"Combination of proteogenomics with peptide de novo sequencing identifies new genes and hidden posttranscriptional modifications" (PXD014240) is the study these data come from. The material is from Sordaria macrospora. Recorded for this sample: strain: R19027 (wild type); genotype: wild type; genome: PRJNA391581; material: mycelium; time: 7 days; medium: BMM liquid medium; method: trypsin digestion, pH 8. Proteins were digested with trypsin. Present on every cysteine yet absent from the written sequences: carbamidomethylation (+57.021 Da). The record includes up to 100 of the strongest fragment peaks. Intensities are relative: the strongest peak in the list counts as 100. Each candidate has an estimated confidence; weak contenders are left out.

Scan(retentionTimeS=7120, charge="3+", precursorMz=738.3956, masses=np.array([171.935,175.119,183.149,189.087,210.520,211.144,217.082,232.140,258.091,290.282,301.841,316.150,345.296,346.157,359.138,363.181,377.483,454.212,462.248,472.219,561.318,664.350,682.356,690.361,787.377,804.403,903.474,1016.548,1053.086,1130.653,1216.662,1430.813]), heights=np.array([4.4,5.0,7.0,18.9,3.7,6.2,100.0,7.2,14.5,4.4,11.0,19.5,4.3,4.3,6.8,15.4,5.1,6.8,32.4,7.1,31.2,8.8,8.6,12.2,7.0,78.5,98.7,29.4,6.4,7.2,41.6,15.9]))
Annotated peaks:
mz,ion
175.119,y1
232.140,y2
363.181,y3
462.248,y4
561.318,y5
690.361,y6
804.403,y7
903.474,y8
1016.548,y9
1216.662,y11
1430.813,y13
217.082,b2
316.150,b3
346.157,y3-NH3
787.377,y7-NH3
189.087,a2
183.149,PL-CO internal
211.144,PL internal
258.091,PC internal
359.138,PCT internal
472.219,LPCT internal
682.356,PLPCTI internal
Top hit: SEVPLPCTISLIVNEVVMGR
Est. probability: 99%
Close rivals: n/a
Intensity explained: 90%
Bond coverage: 13 of 19
Taxon: Sordaria macrospora
Observed mass: 2212.165 Da